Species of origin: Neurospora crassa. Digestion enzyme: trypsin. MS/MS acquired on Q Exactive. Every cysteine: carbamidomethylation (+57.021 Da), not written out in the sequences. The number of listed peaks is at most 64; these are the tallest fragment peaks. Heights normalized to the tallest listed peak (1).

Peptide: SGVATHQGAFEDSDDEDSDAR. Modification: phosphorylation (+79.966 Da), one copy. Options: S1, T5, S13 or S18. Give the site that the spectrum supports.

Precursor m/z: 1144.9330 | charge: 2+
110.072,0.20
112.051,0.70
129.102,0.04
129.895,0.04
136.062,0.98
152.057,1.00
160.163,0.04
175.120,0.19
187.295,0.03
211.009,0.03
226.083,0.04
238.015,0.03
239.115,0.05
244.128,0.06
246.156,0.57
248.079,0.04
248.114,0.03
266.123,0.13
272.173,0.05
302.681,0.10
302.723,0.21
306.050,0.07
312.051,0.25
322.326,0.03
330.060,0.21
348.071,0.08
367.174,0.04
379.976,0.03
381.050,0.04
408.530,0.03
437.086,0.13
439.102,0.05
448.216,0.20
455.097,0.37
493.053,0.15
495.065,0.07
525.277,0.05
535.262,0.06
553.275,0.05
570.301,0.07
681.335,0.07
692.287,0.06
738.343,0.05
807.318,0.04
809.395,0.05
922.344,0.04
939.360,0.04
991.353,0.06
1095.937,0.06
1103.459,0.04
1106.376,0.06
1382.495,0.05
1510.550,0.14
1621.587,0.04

Localization to S13 is in line with y4 at 448.216, y6 at 692.287 and y8 at 922.344; localization to S18 is not. Evidence: b6 at 553.275, b7 at 681.335 and b9 at 809.395. Fits S13. Does not fit T5. Ion evidence (b3 at 244.128, b7 at 681.335 and b9 at 809.395) fits S13, not S1. The site is S13: SGVATHQGAFEDS(+79.97)DDEDSDAR.

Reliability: 99%
Peak identities: 246.156 y2, 110.072 Imm-H, 448.216 y4, 175.120 y1, 1510.550 y14-98, 681.335 b7, 535.262 b6-18, 1106.376 y10-98, 244.128 b3, 692.287 y6, 991.353 y9-98, 1095.937 prec-98^2+, 1382.495 y12-98, 809.395 b9, 525.277 a6, 553.275 b6, 922.344 y8, 807.318 y7, 367.174 THQ internal